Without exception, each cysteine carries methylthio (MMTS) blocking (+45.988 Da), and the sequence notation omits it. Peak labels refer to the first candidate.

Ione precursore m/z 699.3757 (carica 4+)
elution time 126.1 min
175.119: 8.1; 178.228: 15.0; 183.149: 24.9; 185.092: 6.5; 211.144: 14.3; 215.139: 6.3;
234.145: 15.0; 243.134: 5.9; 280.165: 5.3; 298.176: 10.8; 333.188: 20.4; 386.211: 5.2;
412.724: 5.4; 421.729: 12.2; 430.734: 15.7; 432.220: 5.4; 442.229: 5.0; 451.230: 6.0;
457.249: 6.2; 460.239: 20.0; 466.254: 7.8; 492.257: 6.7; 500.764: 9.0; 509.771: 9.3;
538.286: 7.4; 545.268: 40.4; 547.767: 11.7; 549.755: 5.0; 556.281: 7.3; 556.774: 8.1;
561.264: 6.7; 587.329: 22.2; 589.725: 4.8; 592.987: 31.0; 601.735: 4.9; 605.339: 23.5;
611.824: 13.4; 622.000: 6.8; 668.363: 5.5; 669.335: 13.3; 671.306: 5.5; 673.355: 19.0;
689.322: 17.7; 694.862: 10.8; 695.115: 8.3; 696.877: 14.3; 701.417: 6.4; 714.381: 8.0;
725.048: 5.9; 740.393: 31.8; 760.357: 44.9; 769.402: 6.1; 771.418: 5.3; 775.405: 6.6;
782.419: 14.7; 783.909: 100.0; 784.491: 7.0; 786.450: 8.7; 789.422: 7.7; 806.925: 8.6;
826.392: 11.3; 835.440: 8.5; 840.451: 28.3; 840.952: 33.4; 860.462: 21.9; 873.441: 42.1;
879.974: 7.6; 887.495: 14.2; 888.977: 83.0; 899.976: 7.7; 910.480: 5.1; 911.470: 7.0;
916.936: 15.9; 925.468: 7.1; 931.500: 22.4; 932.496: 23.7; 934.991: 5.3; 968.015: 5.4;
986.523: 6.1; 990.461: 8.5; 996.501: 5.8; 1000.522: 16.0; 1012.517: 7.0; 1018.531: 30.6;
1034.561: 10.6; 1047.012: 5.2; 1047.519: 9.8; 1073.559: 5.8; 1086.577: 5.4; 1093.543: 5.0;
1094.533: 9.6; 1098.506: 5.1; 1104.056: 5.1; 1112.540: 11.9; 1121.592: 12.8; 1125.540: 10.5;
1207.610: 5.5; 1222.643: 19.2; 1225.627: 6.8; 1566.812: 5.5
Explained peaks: 175.119 -> y1, 183.149 -> a2, 185.092 -> internal PS, 211.144 -> b2, 215.139 -> internal LT, 280.165 -> internal SPL-H2O, 298.176 -> internal SPL, 333.188 -> y3, 386.211 -> b8-H2O++, 421.729 -> b9-H2O++, 430.734 -> b9++, 442.229 -> internal PLSSG, 457.249 -> b10-H2O++, 466.254 -> b10++, 492.257 -> internal PHASV, 500.764 -> b11-H2O++, 509.771 -> b11++, 545.268 -> y5, 587.329 -> b6-H2O, 592.987 -> y17+++, 605.339 -> b6, 611.824 -> y11++, 622.000 -> y18+++, 668.363 -> y12++, 695.115 -> parent-NH3++++, 696.877 -> y13++, 740.393 -> y14++, 771.418 -> b8-H2O, 783.909 -> y15++, 786.450 -> y7, 789.422 -> b8, 840.451 -> y16++, 840.952 -> y16++ M+1, 860.462 -> b9, 879.974 -> y17-H2O++, 887.495 -> y8, 888.977 -> y17++, 931.500 -> b10, 932.496 -> y18++, 968.015 -> y19++, 1000.522 -> b11-H2O, 1018.531 -> b11, 1034.561 -> y9, 1086.577 -> y22-H2O++, 1121.592 -> y10, 1222.643 -> y11, 1566.812 -> y15
Suggested sequence: LPHASVPSAASPLSSGLTSFTLKPDGTR
Reliability: confident, 99%
Alternative assignments: -
PTMs: none | Elemental formula: C123H200N34O40 | Monoisotopic mass: 2793.4661 Da | Error: +2.7 ppm | Explained intensity: 62% | Cleavages seen: 19 of 27 | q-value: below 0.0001 | Protein match: Sal-like protein 4 (Sall4, Q8BX22) | Residues: 295-322 | Order not shown by the fragments: L1-P2, H3-V6, P7-S8, L22-K23, P24-D25, G26-T27
Another precursor seems to contribute: KPLQEDDVAEIQHAEEFLIKPESK, charge 4, m/z 699.11; its peaks: 234.145 -> y2, 460.239 -> y4, 701.417 -> y6, 826.392 -> b7, 925.468 -> b8, 996.501 -> b9, 1125.540 -> b10

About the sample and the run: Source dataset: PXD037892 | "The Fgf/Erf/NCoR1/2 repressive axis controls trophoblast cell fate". Origin (species): Mus musculus. Recorded for this sample: strain: TSGFP trophoblast stem cell line; material: trophoblast stem cells; genotype: Tbl1x-3xFlag overexpression; treatment: PD0325901; dose: 3 µM; extract: anti-FLAG co-immunoprecipitation of nuclear extract, on-bead digest; method: Orbitrap Fusion Lumos. Digestion was done with trypsin. These are HCD spectra.